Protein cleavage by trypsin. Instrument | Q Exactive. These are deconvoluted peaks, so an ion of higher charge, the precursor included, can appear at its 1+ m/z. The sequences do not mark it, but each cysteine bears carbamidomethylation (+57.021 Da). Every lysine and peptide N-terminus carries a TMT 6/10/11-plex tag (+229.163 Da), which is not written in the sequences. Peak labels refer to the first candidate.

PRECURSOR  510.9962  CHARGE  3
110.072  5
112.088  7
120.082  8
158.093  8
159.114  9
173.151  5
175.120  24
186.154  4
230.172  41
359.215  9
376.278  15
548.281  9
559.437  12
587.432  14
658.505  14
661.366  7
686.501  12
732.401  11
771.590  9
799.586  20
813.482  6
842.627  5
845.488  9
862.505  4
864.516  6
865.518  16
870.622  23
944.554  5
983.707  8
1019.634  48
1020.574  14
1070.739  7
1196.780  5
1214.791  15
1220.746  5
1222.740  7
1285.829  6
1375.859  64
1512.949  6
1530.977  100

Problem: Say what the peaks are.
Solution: y1 +R 175.120; y6 548.281; y7 +I 661.366; y8 +A 732.401; y9 +L 845.488; y10 +V 944.554; b1 +K 587.432; b2 +V 686.501; b3 +L 799.586; b4 +A 870.622; b5 +I 983.707; b6 +S 1070.739; b8 +SG 1214.791; b9 +A 1285.829; y1-NH3 158.093; b8-H2O 1196.780; a1 559.437; a2 658.505; a3 771.590; a4 842.627; parent 1530.977; imm R-NH3 112.088; tag ion 230.172

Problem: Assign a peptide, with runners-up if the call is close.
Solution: {"KVLAISSGAAR": "99%"}